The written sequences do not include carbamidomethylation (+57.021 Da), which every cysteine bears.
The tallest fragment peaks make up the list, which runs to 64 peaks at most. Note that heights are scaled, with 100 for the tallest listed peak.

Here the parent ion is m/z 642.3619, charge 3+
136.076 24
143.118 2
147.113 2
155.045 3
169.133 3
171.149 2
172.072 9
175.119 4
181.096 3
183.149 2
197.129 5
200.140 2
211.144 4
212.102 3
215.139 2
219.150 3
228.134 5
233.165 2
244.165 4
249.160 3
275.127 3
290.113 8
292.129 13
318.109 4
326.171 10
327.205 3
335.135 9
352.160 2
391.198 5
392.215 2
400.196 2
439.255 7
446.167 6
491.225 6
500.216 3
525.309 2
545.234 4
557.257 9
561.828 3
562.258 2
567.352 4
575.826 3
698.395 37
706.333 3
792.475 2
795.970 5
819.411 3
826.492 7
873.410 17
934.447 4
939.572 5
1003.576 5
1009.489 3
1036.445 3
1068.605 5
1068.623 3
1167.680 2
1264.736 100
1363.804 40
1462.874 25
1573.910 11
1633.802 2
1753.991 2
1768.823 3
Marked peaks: 1264.736 [y11], 1363.804 [y12], 698.395 [y6], 1462.874 [y13], 136.076 [imm. Y], 292.129 [internal YQ], 1573.910 [y14-NH3], 326.171 [internal PVE], 335.135 [b3], 172.072 [b2], 826.492 [y7], 439.255 [internal PVEL], 446.167 [b4-NH3], 939.572 [y8], 197.129 [internal VP], 228.134 [internal QV], 391.198 [internal YQV], 795.970 [y14++], 318.109 [b3-NH3], 545.234 [b5-NH3], 567.352 [internal PVELK], 175.119 [y1], 1068.623 [y9], 155.045 [b2-NH3], 169.133 [internal VP-CO], 327.205 [internal QVV], 1167.680 [y10], 1753.991 [y15], 562.258 [b5], 200.140 [internal QV-CO]
Candidates:
- GNYQVVPVELKPAQVQR, probability 0.99
Molecular formula: C86H141N25O25
Precursor error: +5.6 ppm
Explained intensity: 74%
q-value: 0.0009
Neutral mass: 1924.064 Da

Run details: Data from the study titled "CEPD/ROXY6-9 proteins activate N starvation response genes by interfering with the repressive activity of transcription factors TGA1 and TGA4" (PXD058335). In terms of species, the sample is from Arabidopsis thaliana. Proximity labeling (TurboID) was used to identify proteins near the glutaredoxin-like protein ROXY9/CEPD in Arabidopsis roots, to understand how CEPDs activate nitrogen starvation response genes through TGA1/TGA4 transcription factors. Roots from UBQ10:HA2-TurboID-ROXY9 lines (cepd quadruple mutant background) and a UBQ10:HA2-TurboID control line, grown under full-nutrition or full-to-low nitrogen transfer regimes, were biotin-labeled in 4 independent experiments. Recorded for this sample: strain: Col-0; material: root; treatment: biotin 150 µM, 1 h; extract: streptavidin pull-down of biotinylated proteins. Proteolysis: trypsin. Run on Q Exactive HF. The peak lists were processed by MaxQuant, which moves fragments of known charge to their 1+ m/z.